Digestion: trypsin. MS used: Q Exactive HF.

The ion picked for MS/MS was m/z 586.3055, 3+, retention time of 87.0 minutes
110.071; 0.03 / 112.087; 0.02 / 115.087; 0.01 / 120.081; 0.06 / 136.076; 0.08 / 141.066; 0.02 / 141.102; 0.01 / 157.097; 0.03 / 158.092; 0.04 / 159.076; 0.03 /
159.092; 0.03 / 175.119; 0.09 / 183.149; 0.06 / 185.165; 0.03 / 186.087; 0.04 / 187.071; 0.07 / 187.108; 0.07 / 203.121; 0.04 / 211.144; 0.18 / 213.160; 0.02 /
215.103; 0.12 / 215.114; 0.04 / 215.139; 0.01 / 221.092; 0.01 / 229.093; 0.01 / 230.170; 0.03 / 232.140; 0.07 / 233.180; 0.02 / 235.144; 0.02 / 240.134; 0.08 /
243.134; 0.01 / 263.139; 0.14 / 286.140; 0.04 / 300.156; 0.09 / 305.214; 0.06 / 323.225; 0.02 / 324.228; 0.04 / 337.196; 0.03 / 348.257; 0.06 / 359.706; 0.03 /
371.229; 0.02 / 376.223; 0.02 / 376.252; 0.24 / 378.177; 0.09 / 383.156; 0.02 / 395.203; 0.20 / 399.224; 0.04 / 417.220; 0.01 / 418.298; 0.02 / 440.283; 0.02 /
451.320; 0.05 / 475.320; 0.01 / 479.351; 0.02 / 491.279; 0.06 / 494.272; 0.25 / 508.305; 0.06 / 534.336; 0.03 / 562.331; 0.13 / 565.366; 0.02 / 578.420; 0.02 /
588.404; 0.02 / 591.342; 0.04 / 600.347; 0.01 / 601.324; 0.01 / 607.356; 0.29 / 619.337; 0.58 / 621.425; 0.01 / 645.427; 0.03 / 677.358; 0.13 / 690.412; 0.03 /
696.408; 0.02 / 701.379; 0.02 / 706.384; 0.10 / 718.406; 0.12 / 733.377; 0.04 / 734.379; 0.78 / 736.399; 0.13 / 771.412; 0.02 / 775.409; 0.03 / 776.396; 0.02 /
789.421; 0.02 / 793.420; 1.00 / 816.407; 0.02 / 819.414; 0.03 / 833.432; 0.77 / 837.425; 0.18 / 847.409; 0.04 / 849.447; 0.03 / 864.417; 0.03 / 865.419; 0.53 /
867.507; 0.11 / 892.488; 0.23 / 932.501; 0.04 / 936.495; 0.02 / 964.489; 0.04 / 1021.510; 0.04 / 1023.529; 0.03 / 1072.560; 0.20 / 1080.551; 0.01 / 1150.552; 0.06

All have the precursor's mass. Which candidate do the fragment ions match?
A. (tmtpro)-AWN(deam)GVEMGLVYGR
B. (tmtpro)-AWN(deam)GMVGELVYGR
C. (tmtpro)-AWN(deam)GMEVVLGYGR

Which one? B, (tmtpro)-AWN(deam)GMVGELVYGR. Ion types: b and y; matched: 13 for A, 18 for B and 11 for C.

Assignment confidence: almost certain, 99%
Peak labels: 112.087 is Imm-R-NH3 | 136.076 is Imm-Y | 157.097 is internal-VG | 158.092 is y1-NH3 | 159.076 is internal-GE-CO | 159.092 is Imm-W | 175.119 is y1 | 185.165 is internal-LV-CO | 187.071 is internal-GE | 213.160 is internal-LV | 215.114 is y2-NH3 | 215.139 is internal-EL-CO | 221.092 is internal-YG | 232.140 is y2 | 235.144 is internal-VY-CO | 243.134 is internal-EL | 263.139 is internal-VY | 286.140 is internal-VGE | 300.156 is internal-GEL | 305.214 is tag ion | 348.257 is a1 | 376.223 is internal-LVY | 376.252 is b1 | 378.177 is y3-NH3 | 395.203 is y3 | 399.224 is internal-VGEL | 494.272 is y4 | 534.336 is a2 | 562.331 is b2 | 607.356 is y5 | 677.358 is b3 | 706.384 is a4 | 734.379 is b4 | 736.399 is y6 | 775.409 is y7-H2O | 776.396 is y7-NH3 | 793.420 is y7 | 837.425 is a5 | 847.409 is b5-H2O | 865.419 is b5 | 892.488 is y8 | 936.495 is a6 | 964.489 is b6 | 1021.510 is b7 | 1023.529 is y9 | 1080.551 is y10 | 1150.552 is b8